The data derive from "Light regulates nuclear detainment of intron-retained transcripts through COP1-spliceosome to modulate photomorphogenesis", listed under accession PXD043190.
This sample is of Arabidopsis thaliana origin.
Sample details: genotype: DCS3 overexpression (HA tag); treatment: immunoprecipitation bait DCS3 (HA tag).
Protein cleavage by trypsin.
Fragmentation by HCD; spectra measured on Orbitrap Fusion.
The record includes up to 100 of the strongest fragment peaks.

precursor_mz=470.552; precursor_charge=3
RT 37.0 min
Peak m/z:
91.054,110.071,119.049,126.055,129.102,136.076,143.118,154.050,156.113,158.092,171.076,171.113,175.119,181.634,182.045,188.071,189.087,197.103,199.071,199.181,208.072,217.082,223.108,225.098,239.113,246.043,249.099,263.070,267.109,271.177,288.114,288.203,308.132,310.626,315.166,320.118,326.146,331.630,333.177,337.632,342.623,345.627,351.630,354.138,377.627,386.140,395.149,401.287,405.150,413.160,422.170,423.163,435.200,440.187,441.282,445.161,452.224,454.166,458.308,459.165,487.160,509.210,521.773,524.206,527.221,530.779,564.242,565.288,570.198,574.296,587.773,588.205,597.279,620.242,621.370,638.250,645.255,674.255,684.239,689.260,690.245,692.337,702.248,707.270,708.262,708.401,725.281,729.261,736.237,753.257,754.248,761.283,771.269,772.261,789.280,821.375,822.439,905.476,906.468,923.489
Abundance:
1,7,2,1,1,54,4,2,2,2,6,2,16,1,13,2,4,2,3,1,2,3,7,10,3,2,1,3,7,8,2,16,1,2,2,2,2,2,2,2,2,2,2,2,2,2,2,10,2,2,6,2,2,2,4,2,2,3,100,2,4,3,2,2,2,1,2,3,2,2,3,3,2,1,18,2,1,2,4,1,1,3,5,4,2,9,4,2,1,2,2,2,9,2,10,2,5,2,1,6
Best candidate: DM(ox)SHTNSYGLIR
Probability correct: 99%
Modified residues: oxidation on M2; Molecular formula: C58H92N18O21S; Monoisotopic mass: 1408.6405 Da; Intensity explained: 73%; Cleavages seen: 10 of 11; Precursor neutral mass: 1408.634 Da
Fragment matches:
- 458.308: y4
- 136.076: Y immonium
- 621.370: y5
- 288.203: y2
- 175.119: y1
- 401.287: y3
- 789.280: b7
- 225.098: int. SH
- 708.401: y6
- 771.269: b7-H2O
- 271.177: y2-NH3
- 110.071: H immonium
- 923.489: y8
- 822.439: y7
- 702.248: b6
- 143.118: int. GL-CO
- 487.160: b4
- 441.282: y4-NH3
- 684.239: b6-H2O
- 725.281: b7-CH4SO
- 199.071: b2-CH4SO
- 565.288: y10-H2O++
- 588.205: b5
- 239.113: int. HT
- 263.070: b2
- 772.261: b7-NH3
- 158.092: y1-NH3
- 440.187: int. SHTN
- 638.250: b6-CH4SO
- 386.140: b7-H2O++
- 905.476: y8-H2O
- 197.103: int. SH-CO
- 326.146: int. SHT
- 395.149: b7++
- 521.773: y9-H2O++
- 459.165: a4
- 524.206: b5-CH4SO
- 761.283: a7
- 574.296: y10++
- 342.623: b6-H2O++
- 674.255: a6
- 423.163: b4-CH4SO
- 351.630: b6++
- 171.113: int. GL
- 570.198: b5-H2O
- 906.468: y8-NH3
- 530.779: y9++